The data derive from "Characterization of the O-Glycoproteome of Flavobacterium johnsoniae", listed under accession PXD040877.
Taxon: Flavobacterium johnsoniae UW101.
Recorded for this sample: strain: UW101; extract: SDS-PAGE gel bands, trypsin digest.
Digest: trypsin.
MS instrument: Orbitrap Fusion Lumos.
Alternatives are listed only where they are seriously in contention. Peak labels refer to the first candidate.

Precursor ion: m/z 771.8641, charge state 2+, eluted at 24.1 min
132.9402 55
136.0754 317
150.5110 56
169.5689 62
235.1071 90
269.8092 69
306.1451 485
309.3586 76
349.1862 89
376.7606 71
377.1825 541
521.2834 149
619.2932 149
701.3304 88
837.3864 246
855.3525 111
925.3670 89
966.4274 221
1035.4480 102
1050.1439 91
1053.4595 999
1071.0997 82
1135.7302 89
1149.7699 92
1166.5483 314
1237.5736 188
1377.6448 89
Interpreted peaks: y3 +W(diox)RK (521.2834); y7 (837.3864); y8 +E (966.4274); y9 +S (1053.4595); y10 +I (1166.5483); y11 +A (1237.5736); y11++ (619.2932); b3 +AAY (306.1451); b4 +A (377.1825); y9-H2O (1035.4480); a4 (349.1862); internal AY (235.1071); imm Y (136.0754)
Suggested sequence: AAYAISEGGSDW(diox)RK
ID confidence: 35%
Precursor neutral mass: 1541.714 Da